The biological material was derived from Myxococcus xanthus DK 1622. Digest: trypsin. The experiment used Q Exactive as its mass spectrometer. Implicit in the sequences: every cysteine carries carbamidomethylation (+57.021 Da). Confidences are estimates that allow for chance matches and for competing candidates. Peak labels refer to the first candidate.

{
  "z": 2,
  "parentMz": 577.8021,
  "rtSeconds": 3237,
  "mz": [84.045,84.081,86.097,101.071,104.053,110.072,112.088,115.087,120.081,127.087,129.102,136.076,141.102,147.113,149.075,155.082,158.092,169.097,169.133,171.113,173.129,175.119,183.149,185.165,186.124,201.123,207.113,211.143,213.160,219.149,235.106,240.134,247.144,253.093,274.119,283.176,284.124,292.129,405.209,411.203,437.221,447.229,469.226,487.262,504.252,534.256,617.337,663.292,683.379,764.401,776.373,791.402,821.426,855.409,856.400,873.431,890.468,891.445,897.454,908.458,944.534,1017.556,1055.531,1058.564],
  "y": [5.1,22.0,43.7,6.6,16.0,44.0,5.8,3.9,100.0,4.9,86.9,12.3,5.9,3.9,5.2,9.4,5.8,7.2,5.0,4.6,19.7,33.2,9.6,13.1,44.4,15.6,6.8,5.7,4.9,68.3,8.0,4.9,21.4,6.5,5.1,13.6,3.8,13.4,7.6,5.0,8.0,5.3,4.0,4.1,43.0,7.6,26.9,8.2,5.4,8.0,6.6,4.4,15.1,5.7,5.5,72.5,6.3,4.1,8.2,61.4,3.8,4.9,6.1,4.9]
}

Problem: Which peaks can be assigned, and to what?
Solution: 86.097: imm L/I; 112.088: imm R-NH3; 120.081: imm F; 158.092: y1-NH3; 171.113: internal-LG; 175.119: y1; 207.113: internal-FS-CO; 219.149: a2; 235.106: internal-FS; 247.144: b2; 274.119: internal-FSG-H2O; 292.129: internal-FSG; 447.229: y4; 504.252: y5; 617.337: y6; 764.401: y7; 821.426: y8; 908.458: y9; 1055.531: y10

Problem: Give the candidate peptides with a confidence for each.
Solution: VFSGFLGASNR
Conf.: 0.99